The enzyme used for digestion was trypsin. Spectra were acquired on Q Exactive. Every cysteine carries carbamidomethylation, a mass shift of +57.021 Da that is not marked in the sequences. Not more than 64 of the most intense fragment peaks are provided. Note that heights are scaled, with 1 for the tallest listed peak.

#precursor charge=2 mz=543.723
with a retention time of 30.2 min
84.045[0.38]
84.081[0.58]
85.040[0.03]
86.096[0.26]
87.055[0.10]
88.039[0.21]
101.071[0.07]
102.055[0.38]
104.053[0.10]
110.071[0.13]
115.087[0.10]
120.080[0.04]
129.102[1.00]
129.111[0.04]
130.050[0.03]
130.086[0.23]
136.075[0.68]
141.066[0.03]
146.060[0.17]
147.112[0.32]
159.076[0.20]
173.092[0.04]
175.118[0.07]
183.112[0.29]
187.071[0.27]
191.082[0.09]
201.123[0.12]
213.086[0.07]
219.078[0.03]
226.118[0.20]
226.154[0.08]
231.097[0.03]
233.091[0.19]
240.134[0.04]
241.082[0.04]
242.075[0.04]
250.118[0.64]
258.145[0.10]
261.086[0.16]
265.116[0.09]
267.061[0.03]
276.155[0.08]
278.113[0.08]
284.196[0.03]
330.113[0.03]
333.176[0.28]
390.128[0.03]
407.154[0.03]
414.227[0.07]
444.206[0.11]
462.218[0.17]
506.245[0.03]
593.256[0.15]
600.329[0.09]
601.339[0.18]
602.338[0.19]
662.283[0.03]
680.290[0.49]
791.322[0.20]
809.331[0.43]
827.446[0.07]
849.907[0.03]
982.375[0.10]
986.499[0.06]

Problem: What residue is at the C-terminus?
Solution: Lysine, symbol K.

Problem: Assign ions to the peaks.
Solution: 147.112: y1 +K | 276.155: y2 +E | 333.176: y3 +G | 462.218: y4 +E | 593.256: y5 +M | 680.290: y6 +S | 809.331: y7 +E | 278.113: b2 +NY | 407.154: b3 +E | 129.102: y1-H2O | 130.086: y1-NH3 | 258.145: y2-H2O | 444.206: y4-H2O | 662.283: y6-H2O | 791.322: y7-H2O | 261.086: b2-NH3 | 390.128: b3-NH3 | 87.055: a1 | 250.118: a2 | 159.076: internal EG-CO | 187.071: internal EG | 219.078: internal SM | 84.045: immonium E-H2O | 84.081: immonium K-NH3 | 102.055: immonium E | 104.053: immonium M | 136.075: immonium Y

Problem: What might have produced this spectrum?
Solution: NYESMEGEK
Posterior probability: 0.99

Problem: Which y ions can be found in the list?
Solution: y1, y2, y3, y4, y5, y6 and y7.

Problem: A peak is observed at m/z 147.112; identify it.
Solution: The ion y1 gives the peak at m/z 147.112; it corresponds to the last residue (K), charge 1+.